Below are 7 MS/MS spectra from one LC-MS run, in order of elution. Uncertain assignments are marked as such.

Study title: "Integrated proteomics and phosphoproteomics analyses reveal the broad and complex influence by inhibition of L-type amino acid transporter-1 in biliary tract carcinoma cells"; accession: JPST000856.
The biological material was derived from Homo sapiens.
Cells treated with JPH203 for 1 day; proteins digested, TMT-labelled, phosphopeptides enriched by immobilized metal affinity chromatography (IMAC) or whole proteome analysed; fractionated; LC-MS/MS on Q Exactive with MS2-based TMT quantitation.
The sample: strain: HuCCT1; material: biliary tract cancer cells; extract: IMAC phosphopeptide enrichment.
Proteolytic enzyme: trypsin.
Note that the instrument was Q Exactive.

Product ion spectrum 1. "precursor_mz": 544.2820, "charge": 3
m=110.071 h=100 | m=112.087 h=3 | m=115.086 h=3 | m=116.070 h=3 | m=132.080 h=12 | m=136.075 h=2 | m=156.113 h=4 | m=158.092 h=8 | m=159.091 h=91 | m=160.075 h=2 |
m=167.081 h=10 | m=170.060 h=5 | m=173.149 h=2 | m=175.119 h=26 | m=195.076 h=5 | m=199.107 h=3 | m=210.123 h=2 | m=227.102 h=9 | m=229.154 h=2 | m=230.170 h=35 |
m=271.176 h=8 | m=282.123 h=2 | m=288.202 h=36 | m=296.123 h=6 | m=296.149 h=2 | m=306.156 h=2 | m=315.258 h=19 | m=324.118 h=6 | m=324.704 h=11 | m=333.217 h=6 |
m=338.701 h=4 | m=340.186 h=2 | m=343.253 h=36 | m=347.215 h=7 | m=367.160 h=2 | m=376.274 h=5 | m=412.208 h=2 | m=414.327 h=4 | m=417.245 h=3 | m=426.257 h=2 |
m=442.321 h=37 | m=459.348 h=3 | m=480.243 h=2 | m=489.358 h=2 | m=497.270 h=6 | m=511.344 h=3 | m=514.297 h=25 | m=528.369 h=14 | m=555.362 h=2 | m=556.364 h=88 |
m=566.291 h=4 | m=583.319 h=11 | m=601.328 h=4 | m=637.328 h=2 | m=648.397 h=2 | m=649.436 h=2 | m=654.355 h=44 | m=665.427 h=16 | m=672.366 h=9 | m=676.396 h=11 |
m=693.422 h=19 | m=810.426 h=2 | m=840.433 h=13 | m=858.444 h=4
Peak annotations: 110.071 is imm(H), 159.091 is imm(W), 556.364 is b3, 654.355 is y6-H3PO4, 442.321 is b2, 343.253 is b1, 288.202 is y2, 230.170 is tag ion, 175.119 is y1, 514.297 is y4, 693.422 is b4, 315.258 is a1, 665.427 is a4, 528.369 is a3, 840.433 is y7-H3PO4, 583.319 is y5-H3PO4, 676.396 is b4-NH3, 227.102 is internal PE, 271.176 is y2-NH3, 158.092 is y1-NH3, 347.215 is b4++, 497.270 is y4-NH3, 414.327 is a2, 338.701 is b4-NH3++, 199.107 is internal PE-CO, 112.087 is imm(R-NH3), 417.245 is y3, 340.186 is internal PEL
Proposed sequence: [TMT6plex]-IVNHWAS[Phospho]PELR
Certainty: 99%

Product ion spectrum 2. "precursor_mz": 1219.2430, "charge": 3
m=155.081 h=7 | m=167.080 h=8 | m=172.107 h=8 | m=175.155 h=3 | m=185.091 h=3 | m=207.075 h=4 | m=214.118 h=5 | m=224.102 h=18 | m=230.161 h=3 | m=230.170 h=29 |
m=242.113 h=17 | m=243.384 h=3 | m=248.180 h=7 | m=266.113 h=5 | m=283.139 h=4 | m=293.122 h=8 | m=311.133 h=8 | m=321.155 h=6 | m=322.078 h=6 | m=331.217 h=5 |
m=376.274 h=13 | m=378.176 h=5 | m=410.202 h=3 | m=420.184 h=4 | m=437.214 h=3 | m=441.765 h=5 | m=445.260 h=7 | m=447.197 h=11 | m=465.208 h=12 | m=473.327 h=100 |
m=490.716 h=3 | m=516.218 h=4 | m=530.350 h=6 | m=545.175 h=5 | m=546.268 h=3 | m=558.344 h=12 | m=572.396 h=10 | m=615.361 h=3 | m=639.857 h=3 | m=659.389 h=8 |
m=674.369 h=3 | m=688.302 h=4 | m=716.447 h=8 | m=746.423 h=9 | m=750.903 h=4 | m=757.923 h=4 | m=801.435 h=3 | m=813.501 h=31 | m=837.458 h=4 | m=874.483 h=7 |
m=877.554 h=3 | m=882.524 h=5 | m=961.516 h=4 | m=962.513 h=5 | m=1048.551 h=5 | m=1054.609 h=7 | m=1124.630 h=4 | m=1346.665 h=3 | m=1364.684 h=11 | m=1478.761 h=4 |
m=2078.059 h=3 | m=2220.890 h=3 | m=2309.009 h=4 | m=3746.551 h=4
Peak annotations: 473.327 is y2, 813.501 is y6, 230.170 is tag ion, 224.102 is internal PGS-H2O, 242.113 is internal PGS, 376.274 is y1, 558.344 is b3, 1364.684 is b11, 572.396 is y3, 746.423 is b5, 716.447 is y5, 167.080 is internal SP-H2O, 659.389 is b4, 155.081 is internal PG, 874.483 is b6, 445.260 is b2, 1054.609 is y9, 322.078 is internal PGS[Phospho], 530.350 is a3, 441.765 is y7-H2O++, 882.524 is y7-H2O, 1048.551 is b8, 331.217 is b1, 961.516 is b7, 1346.665 is b11-H2O, 185.091 is internal SP
Proposed sequence: [TMT6plex]-TNLTSQSSTTNLPGS[Phospho]PGSPGSPGS[Phospho]PGSPGSVPK[TMT6plex]
Certainty: 10%
Not ruled out: [TMT6plex]-TNLTSQSSTTNLPGSPGSPGS[Phospho]PGS[Phospho]PGSPGSVPK[TMT6plex], probability 10%; [TMT6plex]-TNLTSQSSTTNLPGSPGS[Phospho]PGSPGS[Phospho]PGSPGSVPK[TMT6plex], probability 10%; [TMT6plex]-TNLTSQSSTTNLPGS[Phospho]PGSPGS[Phospho]PGSPGSPGSVPK[TMT6plex], probability 10%; another sequence or form, probability 60%
Same sequence; the site is what is uncertain.

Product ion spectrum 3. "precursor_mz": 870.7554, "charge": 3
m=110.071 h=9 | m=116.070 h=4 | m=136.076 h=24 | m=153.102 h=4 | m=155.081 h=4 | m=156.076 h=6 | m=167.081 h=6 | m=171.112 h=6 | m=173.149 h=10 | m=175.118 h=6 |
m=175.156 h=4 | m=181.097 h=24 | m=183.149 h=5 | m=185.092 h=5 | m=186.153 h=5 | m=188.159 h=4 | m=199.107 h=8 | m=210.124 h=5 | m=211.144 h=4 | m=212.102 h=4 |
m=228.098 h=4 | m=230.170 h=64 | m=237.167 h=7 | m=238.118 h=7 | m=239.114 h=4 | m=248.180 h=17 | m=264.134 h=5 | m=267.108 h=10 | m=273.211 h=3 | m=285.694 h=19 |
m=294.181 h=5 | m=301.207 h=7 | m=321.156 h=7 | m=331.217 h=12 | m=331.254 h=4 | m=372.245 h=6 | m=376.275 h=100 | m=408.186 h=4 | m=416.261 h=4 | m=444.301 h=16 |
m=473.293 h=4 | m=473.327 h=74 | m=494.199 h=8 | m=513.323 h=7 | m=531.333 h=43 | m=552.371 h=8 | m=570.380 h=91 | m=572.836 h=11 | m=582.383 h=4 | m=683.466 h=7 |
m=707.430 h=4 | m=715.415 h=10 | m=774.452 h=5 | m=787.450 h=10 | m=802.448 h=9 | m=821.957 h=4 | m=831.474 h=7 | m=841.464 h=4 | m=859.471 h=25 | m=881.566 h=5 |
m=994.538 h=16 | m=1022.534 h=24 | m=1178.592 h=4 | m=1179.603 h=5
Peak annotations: 376.275 is y1, 570.380 is y3, 473.327 is y2, 230.170 is tag ion, 531.333 is b3, 859.471 is b7, 136.076 is imm(Y), 181.097 is internal PT-H2O, 1022.534 is b8, 285.694 is y3++, 994.538 is a8, 444.301 is b2, 331.217 is b1, 715.415 is b5, 802.448 is b6, 552.371 is y3-H2O, 199.107 is internal PT, 683.466 is y4, 237.167 is y2++, 513.323 is b3-H2O, 831.474 is a7, 171.112 is internal PT-CO, 167.081 is internal SP-H2O, 185.092 is internal SP, 881.566 is y6, 183.149 is internal LP-CO, 1179.603 is b10-H2O isotope, 774.452 is a6, 841.464 is b7-H2O, 211.144 is internal LP, 1178.592 is b10-H2O
Proposed sequence: [TMT6plex]-TLSPSSGYSSQS[Phospho]GT[Phospho]PTLPPK[TMT6plex]
Certainty: 30%
Not ruled out: [TMT6plex]-TLSPSSGYSS[Phospho]QSGT[Phospho]PTLPPK[TMT6plex], probability 25%; [TMT6plex]-TLSPSSGYS[Phospho]SQSGT[Phospho]PTLPPK[TMT6plex], probability 20%; [TMT6plex]-TLSPSSGYSS[Phospho]QS[Phospho]GTPTLPPK[TMT6plex], probability 10%; another sequence or form, probability 15%
Same sequence; the site is what is uncertain.

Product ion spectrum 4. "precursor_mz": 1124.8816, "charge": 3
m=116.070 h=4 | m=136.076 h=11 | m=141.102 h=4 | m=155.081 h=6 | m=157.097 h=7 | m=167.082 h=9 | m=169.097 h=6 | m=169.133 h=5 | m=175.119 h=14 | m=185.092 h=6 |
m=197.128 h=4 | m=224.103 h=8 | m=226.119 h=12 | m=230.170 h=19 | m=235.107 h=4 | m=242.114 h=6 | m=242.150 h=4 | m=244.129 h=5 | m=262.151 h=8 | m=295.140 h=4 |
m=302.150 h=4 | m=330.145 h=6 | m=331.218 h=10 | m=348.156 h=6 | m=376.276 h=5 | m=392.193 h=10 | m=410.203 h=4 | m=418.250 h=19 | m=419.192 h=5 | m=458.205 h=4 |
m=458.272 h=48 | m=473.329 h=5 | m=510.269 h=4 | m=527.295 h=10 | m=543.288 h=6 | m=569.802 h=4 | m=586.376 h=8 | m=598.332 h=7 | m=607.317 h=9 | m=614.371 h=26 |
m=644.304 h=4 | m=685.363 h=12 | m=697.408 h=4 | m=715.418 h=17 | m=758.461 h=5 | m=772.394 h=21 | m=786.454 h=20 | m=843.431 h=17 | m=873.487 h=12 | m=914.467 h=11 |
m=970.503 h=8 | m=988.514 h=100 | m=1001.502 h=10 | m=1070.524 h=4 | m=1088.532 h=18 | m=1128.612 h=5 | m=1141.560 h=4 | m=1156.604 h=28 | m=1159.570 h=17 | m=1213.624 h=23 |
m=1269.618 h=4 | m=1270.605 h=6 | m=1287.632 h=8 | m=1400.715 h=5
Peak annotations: 988.514 is b8, 458.272 is y4, 1156.604 is b10, 614.371 is b4, 1213.624 is b11, 772.394 is y8-H3PO4, 786.454 is b6, 418.250 is b2, 230.170 is tag ion, 1088.532 is y12-H3PO4, 843.431 is y9-H3PO4, 1159.570 is y13-H3PO4, 715.418 is b5, 175.119 is y1, 226.119 is internal PAG, 685.363 is y7-H3PO4, 873.487 is b7, 914.467 is y10-H3PO4, 136.076 is imm(Y), 331.218 is b1, 527.295 is y5-H3PO4, 1001.502 is y11-H3PO4, 167.082 is internal SP-H2O, 586.376 is a4, 224.103 is internal GPS-H2O, 970.503 is b8-H2O, 262.151 is y2, 1287.632 is y14-H3PO4, 598.332 is y6-H3PO4, 157.097 is internal SP-CO, 242.114 is internal GPS, 185.092 is internal SP, 330.145 is internal PSY-H2O, 169.097 is internal PA, 155.081 is internal GP, 348.156 is internal PSY, 1128.612 is a10, 169.133 is internal PV-CO, 1400.715 is y15-H3PO4, 758.461 is a6, 419.192 is internal PSYA, 244.129 is internal AAT, 697.408 is b5-H2O, 242.150 is internal LQ, 410.203 is internal PAGPS, 197.128 is internal PV, 141.102 is internal PA-CO, 235.107 is internal YA
Proposed sequence: [TMT6plex]-TSPVTASDPAGPSYAAATLQASSAASSAS[Phospho]PVSR
Certainty: 99%

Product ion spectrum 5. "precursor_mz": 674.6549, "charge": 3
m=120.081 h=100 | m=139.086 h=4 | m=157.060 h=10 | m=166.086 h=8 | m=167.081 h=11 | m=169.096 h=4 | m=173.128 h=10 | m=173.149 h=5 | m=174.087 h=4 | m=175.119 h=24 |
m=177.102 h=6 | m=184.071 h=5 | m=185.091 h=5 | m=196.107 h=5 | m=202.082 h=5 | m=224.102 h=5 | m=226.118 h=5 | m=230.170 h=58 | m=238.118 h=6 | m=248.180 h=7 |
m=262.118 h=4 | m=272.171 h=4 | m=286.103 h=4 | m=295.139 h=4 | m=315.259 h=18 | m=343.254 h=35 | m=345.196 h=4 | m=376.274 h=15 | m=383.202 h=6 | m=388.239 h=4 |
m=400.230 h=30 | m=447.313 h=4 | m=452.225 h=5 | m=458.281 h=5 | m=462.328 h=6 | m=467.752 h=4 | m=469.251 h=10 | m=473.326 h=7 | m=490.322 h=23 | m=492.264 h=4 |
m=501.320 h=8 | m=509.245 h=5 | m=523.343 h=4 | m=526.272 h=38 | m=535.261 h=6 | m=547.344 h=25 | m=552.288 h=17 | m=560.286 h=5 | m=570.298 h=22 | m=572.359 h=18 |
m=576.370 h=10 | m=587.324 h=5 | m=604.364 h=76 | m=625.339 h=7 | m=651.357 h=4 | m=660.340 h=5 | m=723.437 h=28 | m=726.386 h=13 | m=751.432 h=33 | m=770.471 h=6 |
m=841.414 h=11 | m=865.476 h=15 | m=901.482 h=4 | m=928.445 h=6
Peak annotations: 120.081 is imm(F), 604.364 is b4, 230.170 is tag ion, 343.254 is b1, 751.432 is b5, 400.230 is y3, 723.437 is a5, 547.344 is b3, 175.119 is y1, 490.322 is b2, 570.298 is y5-H3PO4, 315.259 is a1, 865.476 is b6, 469.251 is y4-H3PO4, 576.370 is a4, 383.202 is y3-NH3, 462.328 is a2, 226.118 is internal PQ, 202.082 is internal NS, 184.071 is internal NS-H2O, 262.118 is internal FN, 174.087 is internal NS-CO
Proposed sequence: [TMT6plex]-LFGGFNSSDTVTS[Phospho]PQR
Certainty: 95%

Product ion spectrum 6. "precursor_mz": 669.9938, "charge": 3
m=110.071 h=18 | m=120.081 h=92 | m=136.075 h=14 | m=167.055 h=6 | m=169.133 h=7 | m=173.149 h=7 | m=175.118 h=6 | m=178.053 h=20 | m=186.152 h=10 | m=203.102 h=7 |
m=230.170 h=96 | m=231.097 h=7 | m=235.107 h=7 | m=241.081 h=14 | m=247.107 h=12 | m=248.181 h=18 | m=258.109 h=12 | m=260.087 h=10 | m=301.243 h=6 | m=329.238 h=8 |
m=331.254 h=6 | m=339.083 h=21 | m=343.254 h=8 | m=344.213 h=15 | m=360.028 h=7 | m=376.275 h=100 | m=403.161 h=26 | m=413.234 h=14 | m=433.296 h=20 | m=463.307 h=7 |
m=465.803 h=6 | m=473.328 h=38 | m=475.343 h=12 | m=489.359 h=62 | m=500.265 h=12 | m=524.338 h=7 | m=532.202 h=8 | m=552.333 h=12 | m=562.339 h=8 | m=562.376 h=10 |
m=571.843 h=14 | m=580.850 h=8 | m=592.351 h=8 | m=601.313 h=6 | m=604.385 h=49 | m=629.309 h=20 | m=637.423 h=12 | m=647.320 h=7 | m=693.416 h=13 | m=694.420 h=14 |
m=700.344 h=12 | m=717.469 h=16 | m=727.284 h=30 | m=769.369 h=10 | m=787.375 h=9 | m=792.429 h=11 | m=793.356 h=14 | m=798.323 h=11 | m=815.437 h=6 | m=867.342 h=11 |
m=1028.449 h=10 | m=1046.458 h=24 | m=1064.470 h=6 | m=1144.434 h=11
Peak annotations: 376.275 is y1, 230.170 is tag ion, 120.081 is imm(F), 489.359 is y2, 604.385 is y3, 727.284 is b4, 1046.458 is b9-H3PO4, 629.309 is b4-H3PO4, 717.469 is y4, 344.213 is b1, 413.234 is b2-H3PO4, 500.265 is b3-H3PO4, 700.344 is b5-H3PO4, 1144.434 is b9, 798.323 is b5, 867.342 is b6-H2O, 260.087 is internal SGD, 787.375 is b6-H3PO4
Proposed sequence: [TMT6plex]-NS[Phospho]SEASSGDFLDLK[TMT6plex]
Certainty: 85%
Not ruled out: [TMT6plex]-NSS[Phospho]EASSGDFLDLK[TMT6plex], probability 15%
Same sequence; the site is what is uncertain.

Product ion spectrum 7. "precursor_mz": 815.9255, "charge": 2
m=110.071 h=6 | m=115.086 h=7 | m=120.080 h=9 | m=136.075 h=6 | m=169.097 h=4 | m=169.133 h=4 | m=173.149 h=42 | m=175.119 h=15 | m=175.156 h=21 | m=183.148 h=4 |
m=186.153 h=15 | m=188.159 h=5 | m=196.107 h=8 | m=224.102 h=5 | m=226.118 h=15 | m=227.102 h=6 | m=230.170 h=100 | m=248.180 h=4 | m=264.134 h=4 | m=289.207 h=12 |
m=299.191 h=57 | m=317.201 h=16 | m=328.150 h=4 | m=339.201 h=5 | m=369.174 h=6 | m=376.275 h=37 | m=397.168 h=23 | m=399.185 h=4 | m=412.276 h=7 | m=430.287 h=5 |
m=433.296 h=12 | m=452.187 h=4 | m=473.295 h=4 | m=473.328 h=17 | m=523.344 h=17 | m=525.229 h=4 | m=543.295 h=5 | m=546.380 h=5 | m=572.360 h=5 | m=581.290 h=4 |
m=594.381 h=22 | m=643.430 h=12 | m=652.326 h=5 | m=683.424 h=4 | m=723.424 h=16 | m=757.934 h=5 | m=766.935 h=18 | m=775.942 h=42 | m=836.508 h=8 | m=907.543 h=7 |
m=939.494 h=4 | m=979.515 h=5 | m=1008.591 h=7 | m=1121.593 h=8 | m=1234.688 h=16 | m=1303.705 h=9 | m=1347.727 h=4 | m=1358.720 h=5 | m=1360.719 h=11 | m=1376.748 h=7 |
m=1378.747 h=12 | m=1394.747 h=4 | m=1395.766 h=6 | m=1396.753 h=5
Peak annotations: 230.170 is tag ion, 376.275 is y1, 397.168 is b1, 594.381 is y3, 766.935 is precursor-H3PO4++, 523.344 is y2, 723.424 is y4, 1234.688 is y9, 120.080 is imm(F), 836.508 is y5, 1008.591 is y7, 907.543 is y6, 369.174 is a1, 328.150 is internal PET, 939.494 is b7-H3PO4, 399.185 is internal PETA
Proposed sequence: [TMT6plex]-S[Phospho]PETALEAFK[TMT6plex]
Certainty: 99%